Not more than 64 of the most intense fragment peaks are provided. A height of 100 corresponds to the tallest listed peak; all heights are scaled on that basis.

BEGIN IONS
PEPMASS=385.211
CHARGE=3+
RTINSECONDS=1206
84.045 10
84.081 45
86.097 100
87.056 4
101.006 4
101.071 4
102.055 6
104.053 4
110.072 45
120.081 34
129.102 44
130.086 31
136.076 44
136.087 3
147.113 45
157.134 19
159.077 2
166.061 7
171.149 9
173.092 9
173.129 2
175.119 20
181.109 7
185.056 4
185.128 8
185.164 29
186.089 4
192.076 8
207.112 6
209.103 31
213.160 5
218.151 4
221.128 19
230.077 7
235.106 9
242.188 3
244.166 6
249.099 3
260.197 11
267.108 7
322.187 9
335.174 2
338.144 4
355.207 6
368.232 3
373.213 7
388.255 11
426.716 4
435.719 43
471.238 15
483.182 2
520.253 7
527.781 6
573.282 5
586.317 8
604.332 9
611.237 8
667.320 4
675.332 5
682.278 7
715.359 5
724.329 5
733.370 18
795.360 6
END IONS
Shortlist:
- VLAHETDGALK, probability 99%
Chemical formula: C50H84N14O17
Calculated mass: 1152.6139 Da
Matched intensity: 68%
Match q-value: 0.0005
Precursor neutral mass: 1152.611 Da
Order not shown by the fragments: T6-D7, G8-A9
Fragment ions:
E-H2O immonium	84.045
K-NH3 immonium	84.081
L/I immonium	86.097
E immonium	102.055
H immonium	110.072
y1-H2O+	129.102
y1-NH3+	130.086
y1+	147.113
internal-LA-CO	157.134
internal-AH-CO	181.109
internal-LA	185.128
a2+	185.164
internal-AH	209.103
b2+	213.160
y2-H2O+	242.188
internal-HE-H2O	249.099
y2+	260.197
internal-HE	267.108
internal-LAH	322.187
internal-AHE	338.144
y4+	388.255
y8-H2O++	426.716
y8++	435.719
y9++	471.238
internal-HETD	483.182
y10++	527.781
y6-H2O+	586.317
y6+	604.332
y7-H2O+	715.359
y7+	733.370

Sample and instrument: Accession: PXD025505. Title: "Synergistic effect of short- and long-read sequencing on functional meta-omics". The sample: organism: human gut metagenome; material: feces; clinical group: healthy; extract: protein fraction from sequential DNA/RNA/protein extraction, in-gel tryptic digest. Proteins were digested with trypsin. Data were collected on Q Exactive HF.